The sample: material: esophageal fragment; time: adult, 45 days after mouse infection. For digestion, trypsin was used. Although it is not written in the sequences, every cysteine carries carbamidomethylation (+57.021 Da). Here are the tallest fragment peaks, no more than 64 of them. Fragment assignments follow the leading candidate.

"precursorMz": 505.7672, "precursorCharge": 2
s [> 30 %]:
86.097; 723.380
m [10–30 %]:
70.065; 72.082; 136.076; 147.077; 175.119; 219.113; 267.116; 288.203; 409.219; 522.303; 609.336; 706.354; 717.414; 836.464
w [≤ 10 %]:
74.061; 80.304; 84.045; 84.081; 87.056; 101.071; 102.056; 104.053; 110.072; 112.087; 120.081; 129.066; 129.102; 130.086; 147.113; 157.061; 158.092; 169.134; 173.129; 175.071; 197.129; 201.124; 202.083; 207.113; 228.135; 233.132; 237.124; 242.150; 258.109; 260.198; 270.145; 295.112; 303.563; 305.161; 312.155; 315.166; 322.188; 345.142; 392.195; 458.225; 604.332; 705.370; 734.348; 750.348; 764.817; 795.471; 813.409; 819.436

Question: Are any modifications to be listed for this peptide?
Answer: Nope.

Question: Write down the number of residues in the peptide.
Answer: Residue count: 9.

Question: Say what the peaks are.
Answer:
- 175.119: y1+
- 322.188: y2+
- 409.219: y3+
- 522.303: y4+
- 609.336: y5+
- 723.380: y6+
- 836.464: y7+
- 175.071: b2+
- 158.092: y1-NH3+
- 305.161: y2-NH3+
- 392.195: y3-NH3+
- 705.370: y6-H2O+
- 706.354: y6-NH3+
- 819.436: y7-NH3+
- 157.061: b2-H2O+
- 270.145: b3-H2O+
- 147.077: a2+
- 173.129: internal-SI-CO
- 201.124: internal-SI
- 202.083: internal-NS
- 228.135: internal-IN
- 315.166: internal-SIN
- 86.097: immonium L/I
- 87.056: immonium N
- 112.087: immonium R-NH3
- 120.081: immonium F

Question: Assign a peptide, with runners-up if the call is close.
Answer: SSINSISFR, probability 99%

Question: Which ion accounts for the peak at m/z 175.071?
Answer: m/z 175.071: b2+, the first 2 residues (SS), charge 1+.

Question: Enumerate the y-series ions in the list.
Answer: y1, y2, y3, y4, y5, y6 and y7.